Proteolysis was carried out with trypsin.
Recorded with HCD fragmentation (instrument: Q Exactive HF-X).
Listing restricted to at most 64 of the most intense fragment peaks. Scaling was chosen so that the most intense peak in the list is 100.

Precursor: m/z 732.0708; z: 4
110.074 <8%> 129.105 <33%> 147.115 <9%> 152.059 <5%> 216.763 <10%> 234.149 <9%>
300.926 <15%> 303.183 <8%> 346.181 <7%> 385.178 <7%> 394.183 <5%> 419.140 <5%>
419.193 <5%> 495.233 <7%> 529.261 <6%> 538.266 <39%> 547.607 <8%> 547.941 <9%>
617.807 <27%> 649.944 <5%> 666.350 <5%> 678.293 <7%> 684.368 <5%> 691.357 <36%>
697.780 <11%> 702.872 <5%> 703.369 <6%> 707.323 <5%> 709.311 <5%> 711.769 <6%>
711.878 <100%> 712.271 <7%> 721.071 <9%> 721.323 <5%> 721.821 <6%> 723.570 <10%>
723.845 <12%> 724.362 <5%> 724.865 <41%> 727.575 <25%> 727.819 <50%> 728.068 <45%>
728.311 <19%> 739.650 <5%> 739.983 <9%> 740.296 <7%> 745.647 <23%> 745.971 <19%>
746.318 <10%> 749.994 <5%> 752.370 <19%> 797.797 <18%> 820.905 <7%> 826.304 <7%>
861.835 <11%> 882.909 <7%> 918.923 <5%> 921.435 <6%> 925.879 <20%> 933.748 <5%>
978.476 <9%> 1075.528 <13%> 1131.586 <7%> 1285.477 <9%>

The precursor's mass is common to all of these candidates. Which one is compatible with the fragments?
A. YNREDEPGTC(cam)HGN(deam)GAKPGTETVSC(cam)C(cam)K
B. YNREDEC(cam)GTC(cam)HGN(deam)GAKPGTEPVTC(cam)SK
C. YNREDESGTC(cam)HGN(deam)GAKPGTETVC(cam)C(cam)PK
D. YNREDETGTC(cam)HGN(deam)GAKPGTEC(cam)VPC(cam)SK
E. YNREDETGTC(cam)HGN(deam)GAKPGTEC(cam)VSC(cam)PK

Selected: B, YNREDEC(cam)GTC(cam)HGN(deam)GAKPGTEPVTC(cam)SK. Matched b and y ion counts: 3 for A, 19 for B, 3 for C, 5 for D and 3 for E.

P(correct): 98%
What each peak is: 147.115 (y_1) | 234.149 (y_2) | 394.183 (y_3) | 495.233 (y_4) | 691.357 (y_6) | 346.181 (y_6(2+)) | 921.435 (y_8) | 978.476 (y_9) | 1075.528 (y_10) | 538.266 (y_10(2+)) | 666.350 (y_13(2+)) | 723.845 (y_14(2+)) | 752.370 (y_15(2+)) | 820.905 (y_16(2+)) | 547.607 (y_16(3+)) | 749.994 (y_21(3+)) | 678.293 (b_5) | 1285.477 (b_10) | 711.769 (b_11(2+)) | 740.296 (b_12(2+)) | 797.797 (b_13(2+)) | 826.304 (b_14(2+)) | 861.835 (b_15(2+)) | 925.879 (b_16(2+)) | 649.944 (b_17(3+)) | 745.647 (b_20(3+)) | 129.105 (y_1-H2O) | 529.261 (y_10-H2O(2+)) | 727.575 (precursor-H2O(4+)) | 727.819 (precursor-NH3(4+)) | 385.178 (internal PGTE) | 110.074 (imm H) | 547.941 (y_16(3+) 13C) | 712.271 (b_11(2+) 13C) | 728.068 (precursor-NH3(4+) 13C)